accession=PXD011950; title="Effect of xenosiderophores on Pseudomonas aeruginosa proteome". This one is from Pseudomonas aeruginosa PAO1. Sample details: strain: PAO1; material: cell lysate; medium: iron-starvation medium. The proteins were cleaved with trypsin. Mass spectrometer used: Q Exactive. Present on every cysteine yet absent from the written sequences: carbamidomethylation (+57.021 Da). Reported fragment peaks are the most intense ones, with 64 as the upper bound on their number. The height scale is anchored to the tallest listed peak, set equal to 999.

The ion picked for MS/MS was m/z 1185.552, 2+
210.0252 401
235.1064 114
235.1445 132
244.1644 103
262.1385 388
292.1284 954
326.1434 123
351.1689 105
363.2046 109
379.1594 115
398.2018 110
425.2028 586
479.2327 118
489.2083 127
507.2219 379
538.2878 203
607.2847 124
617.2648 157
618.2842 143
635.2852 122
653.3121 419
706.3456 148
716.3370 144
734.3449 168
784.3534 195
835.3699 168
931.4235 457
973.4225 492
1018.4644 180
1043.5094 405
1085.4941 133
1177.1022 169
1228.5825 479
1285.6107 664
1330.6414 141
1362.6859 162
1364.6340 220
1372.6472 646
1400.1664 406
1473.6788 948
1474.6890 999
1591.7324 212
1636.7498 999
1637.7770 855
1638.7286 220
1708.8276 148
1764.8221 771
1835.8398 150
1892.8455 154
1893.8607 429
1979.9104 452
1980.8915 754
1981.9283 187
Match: GAYVSGAGAYTSGPLSFMDIYDK, firm
Chemical formula: C107H156N24O35S
Cleavages seen: 17 of 22
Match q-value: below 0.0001
From protein: Vitamin B12-dependent ribonucleotide reductase (nrdJa, Q9HT76)
Residues: 164-186
Organism: Pseudomonas aeruginosa
Precursor neutral mass: 2369.089 Da
Order not shown by the fragments: G1-Y3, G8-A9, P14-L15, D22-K23
Fragment assignments:
  262.1385 y_2 +DK
  425.2028 y_3 +Y
  538.2878 y_4 +I
  653.3121 y_5 +D
  784.3534 y_6 +M
  931.4235 y_7 +F
  1018.4644 y_8 +S
  1228.5825 y_10 +PL
  1285.6107 y_11 +G
  1372.6472 y_12 +S
  1473.6788 y_13 +T
  1636.7498 y_14 +Y
  1764.8221 y_16 +GA
  1835.8398 y_17 +A
  1892.8455 y_18 +G
  1979.9104 y_19 +S
  292.1284 b_3 +GAY
  734.3449 b_9
  1085.4941 b_12 +YTS
  716.3370 b_9-18
  706.3456 a_9
  235.1064 AY internal
  479.2327 LSFM internal
  1474.6890 y_13 M+1